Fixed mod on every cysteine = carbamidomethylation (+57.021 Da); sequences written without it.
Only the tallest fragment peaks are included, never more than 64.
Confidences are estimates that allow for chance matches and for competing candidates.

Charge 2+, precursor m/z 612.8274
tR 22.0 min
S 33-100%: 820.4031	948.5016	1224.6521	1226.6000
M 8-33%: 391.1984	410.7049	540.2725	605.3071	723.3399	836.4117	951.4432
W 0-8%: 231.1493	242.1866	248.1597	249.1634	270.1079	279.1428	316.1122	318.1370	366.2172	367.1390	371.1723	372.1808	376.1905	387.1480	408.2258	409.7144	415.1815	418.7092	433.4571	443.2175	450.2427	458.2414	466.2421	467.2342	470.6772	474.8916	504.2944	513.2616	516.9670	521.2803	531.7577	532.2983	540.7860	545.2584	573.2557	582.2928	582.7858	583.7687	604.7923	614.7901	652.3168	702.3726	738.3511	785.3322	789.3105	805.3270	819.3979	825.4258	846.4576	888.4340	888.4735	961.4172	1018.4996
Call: YLKPAMAAMTK
Conf.: almost certain, 99%
Mods: none
Monoisotopic mass: 1223.6406 Da
Mass error: -0.3 ppm
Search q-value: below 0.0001
Protein's organism: Brucella abortus
Measured neutral mass: 1223.640 Da
Residues the ladder does not order: Y1-L2, T10-K11
Peak labels: y2 (248.1597); a2 (249.1634); int(PAMA) (371.1723); y8(2+) (410.7049); y4 (450.2427); y9-17(2+) (466.2421); y5 (521.2803); int(PAMAAM) (573.2557); y6 (652.3168); y7 (723.3399); y8 (820.4031); b8 (846.4576); y9 (948.5016); precursor (1224.6521)
Probable co-eluting peptide: FKDLGEENFK (2+), giving b3 (391.1984); y3 (408.2258); y7 (836.4117); y8 (951.4432)

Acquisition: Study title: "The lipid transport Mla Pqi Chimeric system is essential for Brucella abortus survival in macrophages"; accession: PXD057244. The sample was obtained from Brucella abortus. Experimental condition: material: cell lysate; extract: Strep-tag affinity pull-down of MpcA (MagStrep XT beads). Proteolytic enzyme: trypsin. Acquired on timsTOF Pro.